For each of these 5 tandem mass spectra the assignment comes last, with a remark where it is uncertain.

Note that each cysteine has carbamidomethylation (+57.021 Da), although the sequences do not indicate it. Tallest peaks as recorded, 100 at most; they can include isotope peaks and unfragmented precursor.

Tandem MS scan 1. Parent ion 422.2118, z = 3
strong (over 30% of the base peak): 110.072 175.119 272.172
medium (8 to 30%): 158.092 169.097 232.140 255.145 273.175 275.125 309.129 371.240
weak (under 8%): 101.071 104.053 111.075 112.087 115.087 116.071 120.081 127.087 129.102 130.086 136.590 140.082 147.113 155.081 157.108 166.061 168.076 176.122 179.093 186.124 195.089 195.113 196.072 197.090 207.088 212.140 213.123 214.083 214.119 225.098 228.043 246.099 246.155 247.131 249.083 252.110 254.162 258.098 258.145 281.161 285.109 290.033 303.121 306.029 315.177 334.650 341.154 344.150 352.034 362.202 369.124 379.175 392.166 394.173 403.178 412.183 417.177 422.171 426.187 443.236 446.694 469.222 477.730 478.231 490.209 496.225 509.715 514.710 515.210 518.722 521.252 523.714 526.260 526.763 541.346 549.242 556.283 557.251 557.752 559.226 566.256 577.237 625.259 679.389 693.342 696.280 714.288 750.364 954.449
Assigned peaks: y1 147.11, y3 362.20, y5 556.28, y6 693.34, y7 750.36, y9 954.45, y9++ 477.73, y10++ 526.26, b2 214.12, y1-H2O 129.10, y1-NH3 130.09, y2-NH3 258.15, b2-NH3 197.09, a2 186.12, int. GHG 252.11, Imm-Q 101.07, Imm-H 110.07, Imm-F 120.08, Imm-H iso1 111.08, y9++ iso1 478.23, y10++ iso1 526.76
Possible sequences: {"VNPGFGHGHSQK": 0.99}
Explained intensity: 24%

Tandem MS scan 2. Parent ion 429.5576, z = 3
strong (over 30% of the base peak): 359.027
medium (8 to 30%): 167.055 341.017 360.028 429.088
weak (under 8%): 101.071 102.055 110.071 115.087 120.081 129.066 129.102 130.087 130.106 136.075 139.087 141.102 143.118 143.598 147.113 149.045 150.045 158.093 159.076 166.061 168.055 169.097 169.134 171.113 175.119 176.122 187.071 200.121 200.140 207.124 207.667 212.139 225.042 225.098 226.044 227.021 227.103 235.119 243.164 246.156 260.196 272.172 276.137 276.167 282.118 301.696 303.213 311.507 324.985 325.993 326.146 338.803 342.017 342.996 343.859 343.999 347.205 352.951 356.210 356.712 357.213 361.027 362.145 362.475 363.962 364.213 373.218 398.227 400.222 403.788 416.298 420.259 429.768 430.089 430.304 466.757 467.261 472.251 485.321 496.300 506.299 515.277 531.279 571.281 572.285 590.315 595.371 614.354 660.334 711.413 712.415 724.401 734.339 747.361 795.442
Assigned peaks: y1 175.12, y4 496.30, y5 595.37, y6 724.40, y7 795.44, y7++ 398.23, y8++ 466.76, y9++ 515.28, y9+++ 343.86, b2 129.07, y1-NH3 158.09, y10-NH3++ 571.28, a2 101.07, Imm-E 102.06, Imm-H 110.07, y1 iso1 176.12, y8++ iso1 467.26
Possible sequences: {"AGEPHAEVHALR": 0.60}

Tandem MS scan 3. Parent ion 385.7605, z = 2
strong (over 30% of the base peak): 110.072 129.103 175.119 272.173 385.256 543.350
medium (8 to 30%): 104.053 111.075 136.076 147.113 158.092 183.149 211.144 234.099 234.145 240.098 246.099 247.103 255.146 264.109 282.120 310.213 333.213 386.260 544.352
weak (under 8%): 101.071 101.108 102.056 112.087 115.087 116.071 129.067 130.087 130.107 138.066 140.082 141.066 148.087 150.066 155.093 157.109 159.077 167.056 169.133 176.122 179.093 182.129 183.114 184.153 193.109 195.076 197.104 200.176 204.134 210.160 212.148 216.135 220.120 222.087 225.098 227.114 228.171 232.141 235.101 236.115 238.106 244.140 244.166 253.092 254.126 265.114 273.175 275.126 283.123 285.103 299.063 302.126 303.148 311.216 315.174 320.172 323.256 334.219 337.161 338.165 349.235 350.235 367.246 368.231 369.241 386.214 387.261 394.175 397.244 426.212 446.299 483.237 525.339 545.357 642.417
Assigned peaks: y1 147.11, y2 234.15, y3 333.21, y4 446.30, y5 543.35, y6 642.42, b2 228.17, y1-H2O 129.10, y1-NH3 130.09, y2-H2O 216.14, y5-H2O 525.34, b2-H2O 210.16, b2-NH3 211.14, a1 101.11, a2 200.18, y1-H2O iso1 130.11, b2-NH3 iso1 212.15, y3 iso1 334.22, y5 iso1 544.35, y5 iso2 545.36
Possible sequences: {"KVPIVSK": 0.99}
Explained intensity: 27%

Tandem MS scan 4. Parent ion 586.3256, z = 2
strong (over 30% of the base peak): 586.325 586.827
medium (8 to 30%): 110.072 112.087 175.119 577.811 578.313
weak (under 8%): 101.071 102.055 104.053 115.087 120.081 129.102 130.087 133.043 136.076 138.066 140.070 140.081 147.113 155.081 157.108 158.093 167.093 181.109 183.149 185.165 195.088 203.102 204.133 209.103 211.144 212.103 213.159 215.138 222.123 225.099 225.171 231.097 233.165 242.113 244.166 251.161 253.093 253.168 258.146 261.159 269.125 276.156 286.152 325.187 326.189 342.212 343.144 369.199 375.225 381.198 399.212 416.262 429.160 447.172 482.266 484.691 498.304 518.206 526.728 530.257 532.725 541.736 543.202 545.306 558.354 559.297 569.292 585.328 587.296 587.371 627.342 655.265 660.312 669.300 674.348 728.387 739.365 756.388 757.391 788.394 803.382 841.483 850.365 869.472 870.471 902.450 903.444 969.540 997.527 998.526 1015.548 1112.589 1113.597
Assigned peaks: y1 175.12, y3 416.26, y4 545.31, y5 674.35, y6 803.38, y7 902.45, y8 1015.55, b4 498.30, b5 627.34, b6 756.39, b7 869.47, b8 997.53, y1-H2O 157.11, y1-NH3 158.09, y2-NH3 286.15, b2-NH3 253.17, b6-NH3 739.37, a7 841.48, a8 969.54, precursor-NH3++ 577.81, precursor++ 586.33, Imm-Q 101.07, Imm-E 102.06, Imm-R-NH3 112.09, precursor-NH3++ iso1 578.31, precursor++ iso1 586.83, b6 iso1 757.39, b7 iso1 870.47, b8 iso1 998.53
Possible sequences: {"RIVEEELQR": 0.99}
Explained intensity: 61%

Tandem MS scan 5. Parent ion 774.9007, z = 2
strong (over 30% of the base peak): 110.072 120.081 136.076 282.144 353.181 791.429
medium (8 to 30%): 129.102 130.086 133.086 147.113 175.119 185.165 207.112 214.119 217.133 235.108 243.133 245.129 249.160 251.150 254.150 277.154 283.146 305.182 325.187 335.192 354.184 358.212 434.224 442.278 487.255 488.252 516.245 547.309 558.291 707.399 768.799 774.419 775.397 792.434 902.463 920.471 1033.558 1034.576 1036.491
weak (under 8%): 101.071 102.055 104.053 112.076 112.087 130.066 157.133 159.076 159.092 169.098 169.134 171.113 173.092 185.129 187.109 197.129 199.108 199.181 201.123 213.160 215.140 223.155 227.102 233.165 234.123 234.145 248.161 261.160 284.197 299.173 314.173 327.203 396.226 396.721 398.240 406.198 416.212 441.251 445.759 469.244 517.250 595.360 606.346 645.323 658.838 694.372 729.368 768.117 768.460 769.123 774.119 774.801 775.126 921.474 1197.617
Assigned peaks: y1 147.11, y2 234.15, y3 305.18, y4 434.22, y5 547.31, y6 694.37, y7 791.43, y8 920.47, y9 1033.56, b3 282.14, b4 353.18, b5 516.25, y1-H2O 129.10, y1-NH3 130.09, y4-H2O 416.21, y8-H2O 902.46, a3 254.15, a4 325.19, a5 488.25, int. AS 159.08, int. AV 171.11, int. EP-CO 199.11, int. AY-CO 207.11, int. LE-CO 215.14, int. PF-CO 217.13, int. EP 227.10, int. FI-CO 233.17, int. AY 235.11, int. LE 243.13, int. PF 245.13, int. YL-CO 249.16, int. FI 261.16, int. YL 277.15, int. IEA 314.17, int. PFI 358.21, int. YLE 406.20, int. LEPF 487.26, int. PFIEA 558.29, int. PFIEAS 645.32, Imm-Q 101.07, Imm-E 102.06, Imm-F 120.08, Imm-Y 136.08, b3 iso1 283.15, b4 iso1 354.18, b5 iso1 517.25, y7 iso1 792.43, y8 iso1 921.47
Possible sequences: {"[-17.0265]-QAVAYLEPFIEASK": 0.99}
Explained intensity: 68%

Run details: The peptides result from digestion with trypsin. Mass spectrometer: Q Exactive HF. Fragmentation method: HCD.